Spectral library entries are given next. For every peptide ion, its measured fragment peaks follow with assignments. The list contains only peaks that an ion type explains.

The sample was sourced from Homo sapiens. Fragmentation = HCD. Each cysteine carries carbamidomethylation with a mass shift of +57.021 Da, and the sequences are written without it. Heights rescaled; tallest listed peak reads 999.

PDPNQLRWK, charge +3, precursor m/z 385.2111
844.481 <211> y6; 827.457 <92> y6-NH3; 730.436 <246> y5; 602.374 <85> y4; 528.784 <162> y8^2; 489.296 <80> y3; 471.271 <999> y7^2; 462.757 <287> y7-NH3^2; 333.190 <52> y2; 213.088 <465> b2;
212.104 <192> internal PN; 185.093 <821> a2; 159.092 <57> W immonium; 147.114 <308> y1; 130.087 <227> y1-NH3; 129.103 <356> y1-H2O
Certainty: 99%